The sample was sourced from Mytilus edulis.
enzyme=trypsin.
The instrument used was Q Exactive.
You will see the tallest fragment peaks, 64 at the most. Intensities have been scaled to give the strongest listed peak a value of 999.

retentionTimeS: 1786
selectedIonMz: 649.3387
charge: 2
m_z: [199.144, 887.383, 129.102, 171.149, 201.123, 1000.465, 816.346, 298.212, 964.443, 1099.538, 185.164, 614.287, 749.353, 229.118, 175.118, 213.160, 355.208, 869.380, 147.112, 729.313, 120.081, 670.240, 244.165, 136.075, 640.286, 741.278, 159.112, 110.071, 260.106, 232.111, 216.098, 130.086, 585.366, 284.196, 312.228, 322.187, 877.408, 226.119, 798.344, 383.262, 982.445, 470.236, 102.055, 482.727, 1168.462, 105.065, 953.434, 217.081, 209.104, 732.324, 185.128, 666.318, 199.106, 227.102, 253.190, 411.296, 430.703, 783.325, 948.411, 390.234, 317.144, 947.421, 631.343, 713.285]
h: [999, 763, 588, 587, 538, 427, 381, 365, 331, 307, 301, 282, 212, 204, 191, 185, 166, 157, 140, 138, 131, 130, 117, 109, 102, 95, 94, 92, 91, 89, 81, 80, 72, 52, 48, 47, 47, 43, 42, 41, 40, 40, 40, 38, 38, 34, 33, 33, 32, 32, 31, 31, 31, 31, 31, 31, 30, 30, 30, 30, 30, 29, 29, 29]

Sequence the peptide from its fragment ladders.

Given a precursor m/z of 649.3387 and a charge of 2+, the neutral mass equals 1296.663 Da.

From a start of water plus a proton (19.018), the y ions read from the C-terminal end:
y1 147.112: +128.094 = K
y3 355.208: +208.096 = a gap consistent with A + H
y4 470.236: +115.028 = D
y6 614.287: +144.051 = a gap consistent with G + S
y7 729.313: +115.026 = D
y8 816.346: +87.033 = S
y9 887.383: +71.037 = A
y10 1000.465: +113.082 = L/I
y11 1099.538: +99.073 = V
Last y ion to whole peptide (MH+): 198.13 = tentatively V + V

b ions read from the N-terminal end; the starting point is a proton (1.007):
b2 199.144: +198.137 = tentatively V + V
b3 298.212: +99.068 = V
b4 411.296: +113.084 = L/I

Putting the steps together: <gap 198.137>VLASD<gap 144.051>D<gap 208.096>K. This is not a full sequence. I and L are not distinguished.

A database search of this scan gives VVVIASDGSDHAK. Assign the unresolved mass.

The gap of 198.137 is VV, calculated 198.137.
The gap of 144.051 is GS, calculated 144.053.
The gap of 208.096 is HA, calculated 208.096.
Peptide mass: 1296.667 Da (calculated).

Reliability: near certain
Interpreted peaks:
147.11 y1
355.21 y3
470.24 y4
614.29 y6
729.31 y7
816.35 y8
887.38 y9
1000.47 y10
1099.54 y11
199.14 b2
298.21 b3
411.30 b4
129.10 y1-H2O
130.09 y1-NH3
201.12 y2-NH3
869.38 y9-H2O
171.15 a2
185.13 int. IA
185.16 int. VI-CO
209.10 int. HA
213.16 int. VI
284.20 int. VIA
312.23 int. VVI
383.26 int. VVIA
110.07 H immonium